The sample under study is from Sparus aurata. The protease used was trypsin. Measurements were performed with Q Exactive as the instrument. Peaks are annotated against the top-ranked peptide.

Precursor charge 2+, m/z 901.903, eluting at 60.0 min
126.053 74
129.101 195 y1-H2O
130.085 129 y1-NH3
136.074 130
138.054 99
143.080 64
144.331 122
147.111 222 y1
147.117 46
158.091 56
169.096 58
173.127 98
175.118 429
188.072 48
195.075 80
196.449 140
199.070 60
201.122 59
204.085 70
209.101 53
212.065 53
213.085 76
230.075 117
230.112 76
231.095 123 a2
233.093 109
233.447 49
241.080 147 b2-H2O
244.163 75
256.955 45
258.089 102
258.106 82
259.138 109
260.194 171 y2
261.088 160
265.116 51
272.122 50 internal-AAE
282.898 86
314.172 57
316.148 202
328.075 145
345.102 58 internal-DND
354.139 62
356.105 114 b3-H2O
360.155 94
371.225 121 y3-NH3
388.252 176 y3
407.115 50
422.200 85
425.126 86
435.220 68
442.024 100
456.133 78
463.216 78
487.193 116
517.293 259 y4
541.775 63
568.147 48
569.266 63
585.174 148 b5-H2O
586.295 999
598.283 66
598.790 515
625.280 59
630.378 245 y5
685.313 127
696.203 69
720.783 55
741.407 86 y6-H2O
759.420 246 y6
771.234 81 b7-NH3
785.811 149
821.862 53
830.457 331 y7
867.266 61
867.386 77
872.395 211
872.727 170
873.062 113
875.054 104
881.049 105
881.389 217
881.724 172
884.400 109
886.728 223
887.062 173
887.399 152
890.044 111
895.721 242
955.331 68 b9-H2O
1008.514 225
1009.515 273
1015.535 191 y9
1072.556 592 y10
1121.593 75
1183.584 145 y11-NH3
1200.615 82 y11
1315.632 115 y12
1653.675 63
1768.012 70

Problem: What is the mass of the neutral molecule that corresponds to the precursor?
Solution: (m/z − 1.00728) × 2 = 1801.791 Da.

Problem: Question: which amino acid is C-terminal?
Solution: Lysine, K.

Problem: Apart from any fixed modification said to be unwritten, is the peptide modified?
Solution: Modifications to report: none.

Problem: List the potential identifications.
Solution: EEDNDQGNAAELEQLK
Chance of being right: 0.99

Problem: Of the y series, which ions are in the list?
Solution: y1, y2, y3, y4, y5, y6, y7, y9, y10, y11 and y12.

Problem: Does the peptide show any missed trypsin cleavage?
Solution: No site was missed.

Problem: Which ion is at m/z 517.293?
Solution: Assignment for m/z 517.293: y4, i.e. the last 4 residues (EQLK), charge 1+.

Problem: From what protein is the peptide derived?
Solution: Ribosome binding protein 1a (RRBP1, A0A671YV38), residues 630 to 645.